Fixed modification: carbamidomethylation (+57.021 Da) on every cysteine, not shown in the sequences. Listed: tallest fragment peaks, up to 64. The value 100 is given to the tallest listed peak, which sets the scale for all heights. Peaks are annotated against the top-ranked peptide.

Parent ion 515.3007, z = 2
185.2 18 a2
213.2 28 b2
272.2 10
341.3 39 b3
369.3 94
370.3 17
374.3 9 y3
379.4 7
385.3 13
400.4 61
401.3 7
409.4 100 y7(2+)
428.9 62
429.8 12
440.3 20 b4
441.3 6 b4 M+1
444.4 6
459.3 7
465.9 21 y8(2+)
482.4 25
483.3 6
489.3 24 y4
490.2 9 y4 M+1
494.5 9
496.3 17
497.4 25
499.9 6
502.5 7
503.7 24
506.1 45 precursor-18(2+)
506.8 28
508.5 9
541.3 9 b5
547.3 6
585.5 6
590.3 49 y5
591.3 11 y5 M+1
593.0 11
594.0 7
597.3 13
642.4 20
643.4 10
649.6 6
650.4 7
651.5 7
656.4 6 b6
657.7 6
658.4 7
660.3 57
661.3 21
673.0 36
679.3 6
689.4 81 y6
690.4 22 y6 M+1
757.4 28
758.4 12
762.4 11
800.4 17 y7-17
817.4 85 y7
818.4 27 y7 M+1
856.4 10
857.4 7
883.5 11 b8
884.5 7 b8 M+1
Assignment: VLQVTDVQK
Estimated probability: 0.99
Modified residues: none
Molecular formula: C45H80N12O15
Calculated mass: 1028.5866 Da
Error: +0.2 ppm
Share of listed intensity explained: 46%
Cleavages seen: 7 of 8

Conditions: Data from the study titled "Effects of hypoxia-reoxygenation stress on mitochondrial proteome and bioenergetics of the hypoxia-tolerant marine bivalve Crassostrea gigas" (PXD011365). The specimen is from Magallana gigas. The digestion used trypsin. Expect fragment mass errors of up to 0.5 m/z.